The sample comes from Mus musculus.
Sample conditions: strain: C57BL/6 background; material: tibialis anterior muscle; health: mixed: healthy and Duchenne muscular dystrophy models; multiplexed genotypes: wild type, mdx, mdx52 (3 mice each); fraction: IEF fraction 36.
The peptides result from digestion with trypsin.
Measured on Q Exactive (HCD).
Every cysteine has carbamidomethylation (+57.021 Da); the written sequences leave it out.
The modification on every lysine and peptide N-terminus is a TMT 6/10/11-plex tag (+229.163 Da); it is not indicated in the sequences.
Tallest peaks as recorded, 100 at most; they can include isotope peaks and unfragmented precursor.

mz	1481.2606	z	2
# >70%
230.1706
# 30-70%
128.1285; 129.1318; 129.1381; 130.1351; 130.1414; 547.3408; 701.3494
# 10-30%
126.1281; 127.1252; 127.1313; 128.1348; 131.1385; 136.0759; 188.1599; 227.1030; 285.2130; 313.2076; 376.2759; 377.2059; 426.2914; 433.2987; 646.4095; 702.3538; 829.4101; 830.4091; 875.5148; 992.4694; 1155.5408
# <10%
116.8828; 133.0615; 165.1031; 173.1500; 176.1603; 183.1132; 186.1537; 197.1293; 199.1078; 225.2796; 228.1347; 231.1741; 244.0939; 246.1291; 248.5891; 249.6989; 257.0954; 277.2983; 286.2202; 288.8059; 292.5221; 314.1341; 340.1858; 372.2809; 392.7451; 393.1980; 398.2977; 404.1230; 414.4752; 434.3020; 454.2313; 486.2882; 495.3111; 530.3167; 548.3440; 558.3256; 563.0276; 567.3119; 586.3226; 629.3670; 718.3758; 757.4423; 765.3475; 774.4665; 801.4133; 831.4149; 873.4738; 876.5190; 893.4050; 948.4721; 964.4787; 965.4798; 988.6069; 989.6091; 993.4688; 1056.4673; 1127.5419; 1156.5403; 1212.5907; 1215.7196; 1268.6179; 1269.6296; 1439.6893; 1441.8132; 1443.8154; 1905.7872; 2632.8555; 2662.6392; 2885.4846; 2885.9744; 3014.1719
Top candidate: M[+15.9949]LCDQYYLTSPELNLTQVNGK (very high, 99%)
PTMs: oxidation on M1; Formula: C124[13C]8H211N29[15N]2O41S2; Theoretical neutral mass: 2960.5029 Da; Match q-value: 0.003; Taxon: Mus musculus; Observed mass: 2960.507 Da; Stretches of unproven order: L2-D4, Y7-S10, P11-E12, L13-N14
Ion assignments:
- 230.1706: cleaved tag
- 129.1381: reporter ion
- 701.3494: b4-CH4SO+
- 130.1351: reporter ion
- 128.1285: reporter ion
- 130.1414: reporter ion
- 547.3408: y3+
- 129.1318: reporter ion
- 127.1252: reporter ion
- 126.1281: reporter ion
- 127.1313: reporter ion
- 433.2987: y2+
- 128.1348: reporter ion
- 131.1385: reporter ion
- 829.4101: b5-CH4SO+
- 646.4095: y4+
- 992.4694: b6-CH4SO+
- 702.3538: b4-CH4SO+ iso1
- 1155.5408: b7-CH4SO+
- 376.2759: y1+
- 136.0759: immonium Y
- 377.2059: b1+
- 830.4091: b5-CH4SO+ iso1
- 426.2914: b2-CH4SO+
- 875.5148: y6+
- 1156.5403: b7-CH4SO+ iso1
- 765.3475: b4+
- 231.1741: cleaved tag iso1
- 774.4665: y5+
- 586.3226: b3-CH4SO+
- 893.4050: b5+
- 548.3440: y3+ iso1
- 454.2313: PELN internal
- 993.4688: b6-CH4SO+ iso1
- 1441.8132: y11+
- 340.1858: PEL internal
- 404.1230: CDQ internal
- 757.4423: y5-NH3+
- 1268.6179: b8-CH4SO+
- 530.3167: y3-NH3+
- 1056.4673: b6+
- 876.5190: y6+ iso1
- 1269.6296: b8-CH4SO+ iso1
- 434.3020: y2+ iso1
- 988.6069: y7+
- 314.1341: SPE internal
- 989.6091: y7+ iso1
- 831.4149: b5-CH4SO+ iso2
- 1215.7196: y9+
- 567.3119: PELNL internal